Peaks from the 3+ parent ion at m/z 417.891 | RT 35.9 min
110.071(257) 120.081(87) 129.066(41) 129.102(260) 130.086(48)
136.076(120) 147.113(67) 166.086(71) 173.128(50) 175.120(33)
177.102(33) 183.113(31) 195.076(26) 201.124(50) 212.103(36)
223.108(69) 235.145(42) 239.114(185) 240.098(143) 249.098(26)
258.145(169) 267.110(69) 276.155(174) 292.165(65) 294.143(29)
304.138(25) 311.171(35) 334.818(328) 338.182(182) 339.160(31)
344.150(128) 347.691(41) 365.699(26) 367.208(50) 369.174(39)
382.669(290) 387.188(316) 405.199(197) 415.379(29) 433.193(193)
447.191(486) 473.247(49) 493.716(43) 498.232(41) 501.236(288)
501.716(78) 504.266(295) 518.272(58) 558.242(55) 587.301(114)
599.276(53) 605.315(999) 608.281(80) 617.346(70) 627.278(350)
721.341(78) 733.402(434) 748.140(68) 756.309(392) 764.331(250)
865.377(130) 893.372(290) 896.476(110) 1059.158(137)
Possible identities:
1. QQVYKTVEEK	confident
Molecular formula: C55H90N14O19
Calculated monoisotopic mass: 1250.6507 Da
Matched intensity: 45%
Bond coverage: 7 of 9
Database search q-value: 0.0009
Protein: Trifunctional enzyme subunit alpha, mitochondrial (Hadha, Q8BMS1)
Residues: 280-289
Species: Mus musculus
Annotation:
y5	605.315
y6	733.402
y3-H2O	387.188
y4	504.266
y1-H2O	129.102
y3	405.199
b2-H2O	239.114
b3-H2O	338.182
y2	276.155
y2-H2O	258.145
b2-NH3	240.098
immonium Y	136.076
y5-H2O	587.301
y7	896.476
y1	147.113
internal-YK	292.165
internal-TV-CO	173.128
internal-TV	201.124
y6++	367.208
y1-NH3	130.086
internal-TV-H2O	183.113
b6-H2O++	365.699

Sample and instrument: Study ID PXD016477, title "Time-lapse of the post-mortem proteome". The sample material stems from Mus musculus. Sample details: strain: CBB6F1; material: mandible (dentary); genotype: wild type; treatment: post-mortem at 21 °C; time: 24 h post-mortem. The sample was digested using trypsin. Data acquired on Q Exactive.